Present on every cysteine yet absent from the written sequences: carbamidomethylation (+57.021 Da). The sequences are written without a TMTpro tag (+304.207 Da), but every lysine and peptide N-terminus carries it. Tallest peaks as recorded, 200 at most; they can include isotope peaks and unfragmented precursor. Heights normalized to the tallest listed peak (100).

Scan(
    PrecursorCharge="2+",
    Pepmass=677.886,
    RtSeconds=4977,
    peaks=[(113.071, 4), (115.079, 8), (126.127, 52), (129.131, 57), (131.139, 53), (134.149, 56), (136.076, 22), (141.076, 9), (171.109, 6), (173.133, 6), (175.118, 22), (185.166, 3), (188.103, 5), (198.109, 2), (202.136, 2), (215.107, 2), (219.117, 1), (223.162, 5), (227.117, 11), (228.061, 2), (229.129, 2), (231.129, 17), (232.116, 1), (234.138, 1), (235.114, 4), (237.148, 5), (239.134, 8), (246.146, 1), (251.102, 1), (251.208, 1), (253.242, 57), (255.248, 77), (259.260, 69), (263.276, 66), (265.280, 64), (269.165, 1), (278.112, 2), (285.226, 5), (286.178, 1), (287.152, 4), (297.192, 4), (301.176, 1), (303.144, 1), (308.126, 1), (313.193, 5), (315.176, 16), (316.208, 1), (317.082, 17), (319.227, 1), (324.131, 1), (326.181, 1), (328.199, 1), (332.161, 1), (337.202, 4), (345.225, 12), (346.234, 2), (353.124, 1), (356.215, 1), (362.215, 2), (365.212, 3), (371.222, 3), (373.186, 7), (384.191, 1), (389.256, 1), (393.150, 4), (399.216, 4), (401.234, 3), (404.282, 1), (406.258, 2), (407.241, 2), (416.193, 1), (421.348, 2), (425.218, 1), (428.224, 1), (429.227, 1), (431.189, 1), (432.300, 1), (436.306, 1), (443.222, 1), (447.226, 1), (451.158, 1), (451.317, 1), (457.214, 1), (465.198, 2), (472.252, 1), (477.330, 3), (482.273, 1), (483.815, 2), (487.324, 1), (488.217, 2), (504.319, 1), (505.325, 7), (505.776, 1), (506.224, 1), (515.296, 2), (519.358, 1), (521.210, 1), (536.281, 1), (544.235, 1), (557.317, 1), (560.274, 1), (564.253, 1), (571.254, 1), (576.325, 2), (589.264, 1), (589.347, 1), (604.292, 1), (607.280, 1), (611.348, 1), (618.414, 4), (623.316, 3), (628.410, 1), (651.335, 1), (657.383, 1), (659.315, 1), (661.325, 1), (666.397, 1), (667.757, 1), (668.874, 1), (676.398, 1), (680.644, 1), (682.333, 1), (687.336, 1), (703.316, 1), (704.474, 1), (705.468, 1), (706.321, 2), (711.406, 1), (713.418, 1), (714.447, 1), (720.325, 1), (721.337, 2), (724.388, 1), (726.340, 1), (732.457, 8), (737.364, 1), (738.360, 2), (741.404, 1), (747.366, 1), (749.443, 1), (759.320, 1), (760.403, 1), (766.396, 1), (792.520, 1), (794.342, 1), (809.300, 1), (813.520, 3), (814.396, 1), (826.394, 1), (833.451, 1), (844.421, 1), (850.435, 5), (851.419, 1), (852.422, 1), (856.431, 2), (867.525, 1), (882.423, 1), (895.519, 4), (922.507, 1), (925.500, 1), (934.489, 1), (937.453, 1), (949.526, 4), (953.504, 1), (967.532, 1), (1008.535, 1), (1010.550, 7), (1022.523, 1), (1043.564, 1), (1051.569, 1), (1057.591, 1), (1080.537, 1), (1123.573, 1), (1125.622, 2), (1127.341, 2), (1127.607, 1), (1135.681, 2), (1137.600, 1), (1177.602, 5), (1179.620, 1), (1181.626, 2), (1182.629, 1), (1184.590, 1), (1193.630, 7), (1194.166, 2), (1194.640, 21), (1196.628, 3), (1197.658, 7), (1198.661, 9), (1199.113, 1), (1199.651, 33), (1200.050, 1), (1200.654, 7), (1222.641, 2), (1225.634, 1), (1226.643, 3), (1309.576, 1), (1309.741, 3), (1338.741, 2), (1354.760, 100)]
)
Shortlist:
- TVINYDVAR 90%
Theoretical neutral mass: 1353.7577 Da
Share of listed intensity explained: 37%
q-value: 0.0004
Protein: ATP-dependent RNA helicase DDX42 (Ddx42, G3HCV0)
Residues: 568-576
Precursor neutral mass: 1353.757 Da
What each peak is:
175.118	y1
345.225	y3
623.316	y5
737.364	y6
850.435	y7
949.526	y8
406.258	b1
505.325	b2
618.414	b3
732.457	b4
895.519	b5
1010.550	b6
229.129	y2-NH3
328.199	y3-NH3
443.222	y4-NH3
720.325	y6-NH3
487.324	b2-H2O
714.447	b4-H2O
477.330	a2
867.525	a5
668.874	precursor-H2O++
1354.760	precursor
136.076	immonium Y
126.127	reporter ion
129.131	reporter ion
131.139	reporter ion
134.149	reporter ion

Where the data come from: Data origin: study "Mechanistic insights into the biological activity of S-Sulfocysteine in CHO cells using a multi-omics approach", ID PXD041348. This one is from Cricetulus griseus. Recorded for this sample: run type: fraction series; strain: CHO-K1 GS; material: cells; extract: tryptic peptides, high pH reversed-phase fraction; fraction: fraction 2. The sample was digested using trypsin. Acquired on timsTOF Pro.